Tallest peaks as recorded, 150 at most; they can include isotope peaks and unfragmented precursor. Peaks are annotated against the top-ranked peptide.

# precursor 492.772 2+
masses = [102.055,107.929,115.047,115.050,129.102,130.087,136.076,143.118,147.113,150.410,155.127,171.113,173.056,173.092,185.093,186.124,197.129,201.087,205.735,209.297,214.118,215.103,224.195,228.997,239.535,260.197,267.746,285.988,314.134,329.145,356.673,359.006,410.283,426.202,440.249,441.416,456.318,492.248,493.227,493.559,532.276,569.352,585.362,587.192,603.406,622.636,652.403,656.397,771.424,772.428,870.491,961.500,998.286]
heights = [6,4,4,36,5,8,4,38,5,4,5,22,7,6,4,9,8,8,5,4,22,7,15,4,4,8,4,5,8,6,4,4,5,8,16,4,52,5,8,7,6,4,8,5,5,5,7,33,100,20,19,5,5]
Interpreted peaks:
m/z 147.113: y1 +K
m/z 260.197: y2 +L
m/z 456.318: y4 +PV
m/z 585.362: y5 +E
m/z 656.397: y6 +A
m/z 771.424: y7 +D
m/z 870.491: y8 +V
m/z 115.050: b1 +(carb)-A
m/z 214.118: b2 +V
m/z 329.145: b3 +D
m/z 129.102: y1-H2O
m/z 130.087: y1-NH3
m/z 186.124: a2
m/z 173.092: int(AE-CO)
m/z 197.129: int(PV)
m/z 201.087: int(AE)
m/z 215.103: int(VD)
m/z 102.055: imm. E
m/z 772.428: y7 13C
Interpretation: (carb)-AVDAEPVLK [0.99]
Mods: carbamylation on the N-terminus; Formula: C43H73N11O15; Theoretical neutral mass: 983.5288 Da; Matched intensity: 60%; Species: Homo sapiens; Precursor neutral mass: 983.529 Da; Order not fixed by the main ion series: P6-V7

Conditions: Sample origin: Homo sapiens. Sample conditions: material: cells; strain: 143B.TK- and its rho0 derivative (mixed); method: SILAC labelling, Q Exactive; silac mix: rho0 cells versus parental 143B.TK- cells. Proteolysis: trypsin. Fragmentation: HCD.